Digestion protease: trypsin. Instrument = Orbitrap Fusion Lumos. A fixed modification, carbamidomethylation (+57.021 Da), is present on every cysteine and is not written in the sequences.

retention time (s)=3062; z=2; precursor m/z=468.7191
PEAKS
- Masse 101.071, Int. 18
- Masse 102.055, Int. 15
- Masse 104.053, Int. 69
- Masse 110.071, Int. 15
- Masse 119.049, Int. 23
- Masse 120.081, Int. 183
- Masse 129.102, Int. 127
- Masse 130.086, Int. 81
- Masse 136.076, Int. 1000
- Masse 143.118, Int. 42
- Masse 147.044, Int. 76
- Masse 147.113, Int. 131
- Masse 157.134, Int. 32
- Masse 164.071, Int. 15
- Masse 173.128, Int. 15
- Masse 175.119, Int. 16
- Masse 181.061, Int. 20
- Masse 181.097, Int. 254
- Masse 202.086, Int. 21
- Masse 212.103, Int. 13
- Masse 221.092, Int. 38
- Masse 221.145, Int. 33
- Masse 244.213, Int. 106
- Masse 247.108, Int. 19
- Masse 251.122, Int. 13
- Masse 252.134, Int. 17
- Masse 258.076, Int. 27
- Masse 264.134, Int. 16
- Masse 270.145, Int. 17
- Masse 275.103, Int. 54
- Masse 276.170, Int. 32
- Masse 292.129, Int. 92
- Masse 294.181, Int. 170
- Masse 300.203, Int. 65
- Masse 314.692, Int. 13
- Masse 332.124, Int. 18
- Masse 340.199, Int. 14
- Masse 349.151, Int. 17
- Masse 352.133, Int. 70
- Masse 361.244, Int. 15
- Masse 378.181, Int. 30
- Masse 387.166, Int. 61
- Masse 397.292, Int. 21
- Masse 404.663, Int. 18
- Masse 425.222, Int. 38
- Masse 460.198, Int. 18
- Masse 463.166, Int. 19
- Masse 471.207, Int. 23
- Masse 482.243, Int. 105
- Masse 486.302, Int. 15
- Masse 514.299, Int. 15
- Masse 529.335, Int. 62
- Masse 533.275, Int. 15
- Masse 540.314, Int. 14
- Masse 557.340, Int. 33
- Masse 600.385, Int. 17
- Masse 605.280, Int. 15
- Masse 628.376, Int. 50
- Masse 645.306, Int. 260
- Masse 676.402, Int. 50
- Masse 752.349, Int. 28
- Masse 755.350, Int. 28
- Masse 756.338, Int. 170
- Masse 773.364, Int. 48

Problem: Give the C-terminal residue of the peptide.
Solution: Residue: lysine (K).

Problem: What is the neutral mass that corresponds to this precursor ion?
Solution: 935.424 Da, where the mass equals 2 times (m/z − 1.00728).

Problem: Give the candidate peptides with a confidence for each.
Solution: YQYGMFK
Chance of being right: 99%

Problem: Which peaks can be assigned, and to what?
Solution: 101.07 = Imm-Q | 104.05 = Imm-M | 120.08 = Imm-F | 129.10 = y1-H2O | 130.09 = y1-NH3 | 136.08 = Imm-Y | 147.11 = y1 | 221.09 = int YG | 264.13 = a2 | 275.10 = b2-NH3 | 276.17 = y2-H2O | 292.13 = b2 | 294.18 = y2 | 349.15 = int QYG | 352.13 = int YGM | 425.22 = y3 | 482.24 = y4 | 645.31 = y5 | 756.34 = y6-NH3 | 773.36 = y6

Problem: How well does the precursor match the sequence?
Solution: The computed m/z is 468.7178; the error is therefore +2.7 ppm.